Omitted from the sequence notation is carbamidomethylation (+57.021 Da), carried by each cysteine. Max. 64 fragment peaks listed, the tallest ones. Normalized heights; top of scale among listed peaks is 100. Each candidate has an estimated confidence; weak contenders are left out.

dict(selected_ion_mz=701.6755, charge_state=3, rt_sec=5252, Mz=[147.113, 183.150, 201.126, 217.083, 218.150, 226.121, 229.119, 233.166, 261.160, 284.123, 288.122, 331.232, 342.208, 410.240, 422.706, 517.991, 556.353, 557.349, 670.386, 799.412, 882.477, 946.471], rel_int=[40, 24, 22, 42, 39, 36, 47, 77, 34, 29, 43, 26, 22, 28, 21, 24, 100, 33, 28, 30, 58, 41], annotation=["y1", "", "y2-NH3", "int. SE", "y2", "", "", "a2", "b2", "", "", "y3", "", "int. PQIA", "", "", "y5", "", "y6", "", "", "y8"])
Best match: LFSEAFSDFLM[Oxidation]ENPQIAK (very likely)
Chemical formula: C96H143N21O30S
Calculated monoisotopic mass: 2102.0030 Da
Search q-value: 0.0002
Organism: Streptococcus pneumoniae
Order not fixed by the main ion series: L1-F2, S3-L10, M11-E12, P14-Q15

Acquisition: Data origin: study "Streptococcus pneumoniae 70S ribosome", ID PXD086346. The sample is from Streptococcus pneumoniae TIGR4. Conditions of this sample: strain: TIGR4; material: purified 70S ribosome; extract: in-gel trypsin digest, three gel slices. Digestion was done with trypsin. What were the spectra measured on? Q Exactive HF.